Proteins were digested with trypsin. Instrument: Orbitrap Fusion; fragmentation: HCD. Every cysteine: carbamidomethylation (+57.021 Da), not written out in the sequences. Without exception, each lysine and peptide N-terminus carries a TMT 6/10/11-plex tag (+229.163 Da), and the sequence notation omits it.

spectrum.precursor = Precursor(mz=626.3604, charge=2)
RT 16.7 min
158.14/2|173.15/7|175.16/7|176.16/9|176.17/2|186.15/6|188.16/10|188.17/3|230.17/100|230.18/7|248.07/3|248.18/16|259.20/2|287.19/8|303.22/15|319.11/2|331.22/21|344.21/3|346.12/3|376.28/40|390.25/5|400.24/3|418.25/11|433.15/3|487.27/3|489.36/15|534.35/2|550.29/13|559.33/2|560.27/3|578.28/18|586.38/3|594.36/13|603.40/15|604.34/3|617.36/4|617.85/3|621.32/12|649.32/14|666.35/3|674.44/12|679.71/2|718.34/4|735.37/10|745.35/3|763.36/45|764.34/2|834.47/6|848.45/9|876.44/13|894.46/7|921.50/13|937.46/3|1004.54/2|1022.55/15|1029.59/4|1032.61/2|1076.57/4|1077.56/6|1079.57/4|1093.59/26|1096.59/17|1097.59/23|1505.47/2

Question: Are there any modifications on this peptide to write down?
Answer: No modifications to list.

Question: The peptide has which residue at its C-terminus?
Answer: Lysine, written K.

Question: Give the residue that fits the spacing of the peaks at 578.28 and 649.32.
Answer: Spacing 71.04 -> alanine (A), residue mass 71.04.

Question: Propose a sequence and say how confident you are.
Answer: TSCANLK [almost certain, 99%]

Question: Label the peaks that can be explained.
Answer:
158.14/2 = ?|173.15/7 = ?|175.16/7 = ?|176.16/9 = ?|176.17/2 = ?|186.15/6 = ?|188.16/10 = ?|188.17/3 = ?|230.17/100 = whole tag|230.18/7 = ?|248.07/3 = int SC|248.18/16 = ?|259.20/2 = ?|287.19/8 = ?|303.22/15 = a1|319.11/2 = int SCA|331.22/21 = b1|344.21/3 = ?|346.12/3 = int CAN|376.28/40 = y1|390.25/5 = a2|400.24/3 = b2-H2O|418.25/11 = b2|433.15/3 = int SCAN|487.27/3 = ?|489.36/15 = y2|534.35/2 = ?|550.29/13 = a3|559.33/2 = ?|560.27/3 = b3-H2O|578.28/18 = b3|586.38/3 = y3-NH3|594.36/13 = ?|603.40/15 = y3|604.34/3 = ?|617.36/4 = prec-H2O^2+|617.85/3 = prec-NH3^2+|621.32/12 = a4|649.32/14 = b4|666.35/3 = ?|674.44/12 = y4|679.71/2 = ?|718.34/4 = ?|735.37/10 = a5|745.35/3 = b5-H2O|763.36/45 = b5|764.34/2 = ?|834.47/6 = y5|848.45/9 = a6|876.44/13 = b6|894.46/7 = ?|921.50/13 = y6|937.46/3 = ?|1004.54/2 = ?|1022.55/15 = ?|1029.59/4 = ?|1032.61/2 = ?|1076.57/4 = ?|1077.56/6 = ?|1079.57/4 = ?|1093.59/26 = ?|1096.59/17 = ?|1097.59/23 = ?|1505.47/2 = ?